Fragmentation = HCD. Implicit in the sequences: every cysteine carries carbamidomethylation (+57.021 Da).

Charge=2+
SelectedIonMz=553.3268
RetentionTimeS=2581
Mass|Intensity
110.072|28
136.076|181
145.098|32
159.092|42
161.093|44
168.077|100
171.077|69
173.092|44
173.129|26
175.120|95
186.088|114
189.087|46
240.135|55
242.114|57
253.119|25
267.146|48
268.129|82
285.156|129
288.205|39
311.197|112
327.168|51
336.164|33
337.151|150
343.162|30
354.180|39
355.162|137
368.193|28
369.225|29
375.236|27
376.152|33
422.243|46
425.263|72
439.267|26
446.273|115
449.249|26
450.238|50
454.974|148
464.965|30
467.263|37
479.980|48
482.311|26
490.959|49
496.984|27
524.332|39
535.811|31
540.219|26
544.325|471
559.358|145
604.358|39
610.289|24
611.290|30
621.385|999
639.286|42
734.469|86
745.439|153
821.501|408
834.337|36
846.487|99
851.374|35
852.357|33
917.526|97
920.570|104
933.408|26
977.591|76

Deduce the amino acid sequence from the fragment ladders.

Precursor m/z 553.3268 at 2+ works out to 1104.639 Da neutral mass.

In the y series, reading runs from the C-terminus and begins at water plus a proton (19.018):
y1 175.120: +156.102 = R
y2 288.205: +113.085 = L/I
y3 425.263: +137.058 = H
y4 524.332: +99.069 = V
y5 621.385: +97.053 = P
y6 734.469: +113.084 = L/I
y7 821.501: +87.032 = S
y8 920.570: +99.069 = V
y9 977.591: +57.021 = G
Going from the last y ion to the whole peptide (MH+): 128.06 = Q

b series, N-terminal residue first, counted from a proton (1.007):
b2 186.088: +185.081 = perhaps A + N, or G + Q (order unknown)
b3 285.156: +99.068 = V

QGVSLPVHLR is the matched peptide, and its calculated mass is 1104.640 Da. The steps do not tell L from I, so the letters chosen there are not shown by the ladders.

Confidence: 99%
Ion assignments: 110.072: imm. H | 168.077: b2-H2O | 175.120: y1 | 186.088: b2 | 267.146: b3-H2O | 268.129: b3-NH3 | 285.156: b3 | 288.205: y2 | 311.197: y5 2+ | 354.180: b4-H2O | 355.162: b4-NH3 | 425.263: y3 | 467.263: b5-H2O | 524.332: y4 | 544.325: p-H2O 2+ | 604.358: y5-NH3 | 621.385: y5 | 734.469: y6 | 821.501: y7 | 920.570: y8 | 977.591: y9